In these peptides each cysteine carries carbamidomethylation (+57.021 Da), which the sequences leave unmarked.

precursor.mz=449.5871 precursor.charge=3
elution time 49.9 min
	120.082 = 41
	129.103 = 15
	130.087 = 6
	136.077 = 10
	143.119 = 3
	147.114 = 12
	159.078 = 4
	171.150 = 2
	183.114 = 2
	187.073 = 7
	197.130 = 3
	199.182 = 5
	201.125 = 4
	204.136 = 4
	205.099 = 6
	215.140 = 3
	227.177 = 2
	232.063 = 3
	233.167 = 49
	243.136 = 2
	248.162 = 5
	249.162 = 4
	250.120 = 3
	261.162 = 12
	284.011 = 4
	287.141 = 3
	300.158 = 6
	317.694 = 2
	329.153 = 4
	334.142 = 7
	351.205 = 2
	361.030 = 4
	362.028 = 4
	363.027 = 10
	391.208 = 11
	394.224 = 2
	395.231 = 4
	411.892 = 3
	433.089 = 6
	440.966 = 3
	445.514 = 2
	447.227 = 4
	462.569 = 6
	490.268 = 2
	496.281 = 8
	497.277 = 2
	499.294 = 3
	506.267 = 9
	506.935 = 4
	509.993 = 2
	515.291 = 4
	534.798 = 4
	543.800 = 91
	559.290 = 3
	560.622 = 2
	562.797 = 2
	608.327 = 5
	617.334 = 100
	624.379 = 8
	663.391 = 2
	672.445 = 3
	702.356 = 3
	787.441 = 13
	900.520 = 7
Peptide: LFGELYKTFTK
Confidence in the match: 99%
Close rivals: nothing close
Mods: none
Chemical formula: C66H99N13O17
Error: +8.4 ppm
Share of listed intensity explained: 76%
Organism: Homo sapiens
Fragment matches: [(147.114, "y1"), (248.162, "y2"), (395.231, "y3"), (496.281, "y4"), (624.379, "y5"), (787.441, "y6"), (394.224, "y6++"), (900.520, "y7"), (515.291, "y8++"), (543.800, "y9++"), (617.334, "y10++"), (411.892, "y10+++"), (261.162, "b2"), (447.227, "b4"), (129.103, "y1-H2O"), (130.087, "y1-NH3"), (534.798, "y9-H2O++"), (608.327, "y10-H2O++"), (233.167, "a2"), (159.078, "int. GE-CO"), (187.073, "int. GE"), (205.099, "int. FG"), (215.140, "int. EL-CO"), (243.136, "int. EL"), (300.158, "int. GEL"), (334.142, "int. FGE"), (120.082, "immonium F"), (136.077, "immonium Y")]

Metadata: The biological source of the sample is Homo sapiens. Proteolytic enzyme: trypsin. Fragmentation was carried out by HCD.